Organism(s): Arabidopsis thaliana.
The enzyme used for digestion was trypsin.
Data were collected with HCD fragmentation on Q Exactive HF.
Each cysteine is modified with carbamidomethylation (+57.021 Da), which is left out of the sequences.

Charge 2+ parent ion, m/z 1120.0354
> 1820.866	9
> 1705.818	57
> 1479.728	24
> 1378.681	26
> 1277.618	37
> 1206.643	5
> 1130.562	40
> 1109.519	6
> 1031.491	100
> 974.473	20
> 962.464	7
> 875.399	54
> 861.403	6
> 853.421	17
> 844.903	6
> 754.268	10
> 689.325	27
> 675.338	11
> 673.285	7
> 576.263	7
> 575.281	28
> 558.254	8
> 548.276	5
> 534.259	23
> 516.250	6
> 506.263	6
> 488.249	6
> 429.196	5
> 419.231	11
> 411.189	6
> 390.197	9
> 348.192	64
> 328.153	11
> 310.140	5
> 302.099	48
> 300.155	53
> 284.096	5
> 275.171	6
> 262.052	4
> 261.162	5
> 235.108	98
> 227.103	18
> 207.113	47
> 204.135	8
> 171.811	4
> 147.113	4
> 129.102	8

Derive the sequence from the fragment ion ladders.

A precursor at m/z 1120.0354 with charge 2+ means a neutral mass of 2238.056 Da.

Starting from water plus a proton (19.018), the y series reads from the C-terminus:
y1 147.113: +128.095 = K
y2 204.135: +57.022 = G
y3 275.171: +71.036 = A
y4 390.197: +115.026 = D
y6 575.281: +185.084 = maybe A + N, or G + Q; order not shown
y7 689.325: +114.044 = N
y8 875.399: +186.074 = W
y9 974.473: +99.074 = V
y10 1031.491: +57.018 = G
y11 1130.562: +99.071 = V
y12 1277.618: +147.056 = F
y13 1378.681: +101.063 = T
y14 1479.728: +101.047 = T
y16 1705.818: +226.090 = maybe E + P; order not shown
Gap from the last y ion to MH+: 533.25 = unidentified residues

For the b series, read from the N-terminus and start from a proton (1.007):
b2 235.108: +234.101 = maybe A + Y, or F + S, or H + P; order not shown
b3 348.192: +113.084 = L/I
b4 419.231: +71.039 = A
b5 534.259: +115.028 = D
b? 861.403: +327.144 = unidentified residues
b? 962.464: +101.061 = T
b? 1109.519: +147.055 = F

So far the sequence reads [234.101]LAD[226.090]TTFVGVWN[185.084]DAGK, with masses in place of the unread parts. Leu and Ile weigh the same, so both are written L.

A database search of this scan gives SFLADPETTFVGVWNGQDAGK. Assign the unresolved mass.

234.101: SF, 234.100 by calculation
226.090: PE, 226.095 by calculation
185.084: GQ, 185.080 by calculation
Peptide mass: 2238.059 Da (calculated).

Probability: 99%
Assignments: y1 at 147.113, y2 at 204.135, y3 at 275.171, y4 at 390.197, y6 at 575.281, y7 at 689.325, y8 at 875.399, y9 at 974.473, y10 at 1031.491, y10²⁺ at 516.250, y11 at 1130.562, y12 at 1277.618, y13 at 1378.681, y14 at 1479.728, y16 at 1705.818, y16²⁺ at 853.421, y17 at 1820.866, b2 at 235.108, b3 at 348.192, b4 at 419.231, b5 at 534.259, b8 at 861.403, b9 at 962.464, b10 at 1109.519, y1-H2O at 129.102, y6-NH3 at 558.254, y16-NH3²⁺ at 844.903, a2 at 207.113, a5 at 506.263, int. PE at 227.103, int. FL at 261.162, int. LAD at 300.155, int. PET-H2O at 310.140, int. PET at 328.153, int. PETTFV at 675.338